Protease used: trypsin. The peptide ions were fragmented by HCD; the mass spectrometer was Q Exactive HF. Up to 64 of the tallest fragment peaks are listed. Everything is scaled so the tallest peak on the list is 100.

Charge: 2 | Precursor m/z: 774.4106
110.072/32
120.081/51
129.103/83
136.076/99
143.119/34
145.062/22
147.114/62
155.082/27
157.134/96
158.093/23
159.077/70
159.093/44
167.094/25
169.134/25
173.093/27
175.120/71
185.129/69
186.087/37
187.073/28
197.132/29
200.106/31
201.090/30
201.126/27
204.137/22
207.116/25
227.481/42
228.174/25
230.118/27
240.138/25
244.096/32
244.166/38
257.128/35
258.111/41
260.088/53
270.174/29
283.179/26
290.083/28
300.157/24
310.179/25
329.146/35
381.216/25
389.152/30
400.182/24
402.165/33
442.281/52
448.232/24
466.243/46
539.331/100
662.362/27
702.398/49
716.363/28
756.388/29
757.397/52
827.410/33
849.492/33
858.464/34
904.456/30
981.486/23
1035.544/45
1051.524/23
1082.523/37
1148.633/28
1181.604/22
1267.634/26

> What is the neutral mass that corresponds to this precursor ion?
Taking the proton mass 1.00728 off the m/z and then multiplying by 2 gives 1546.807 Da.

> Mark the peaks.
129.103: y(1)-H2O; 136.076: imm(Y); 147.114: y(1); 173.093: a(2); 201.090: b(2); 310.179: y(2); 329.146: b(3); 381.216: y(3); 400.182: b(4); 849.492: y(8); 1035.544: y(9); 1148.633: y(10)

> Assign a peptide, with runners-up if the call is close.
AEQALE[+57.0215]NAGLLAYK
Certainty: fairly high, 90%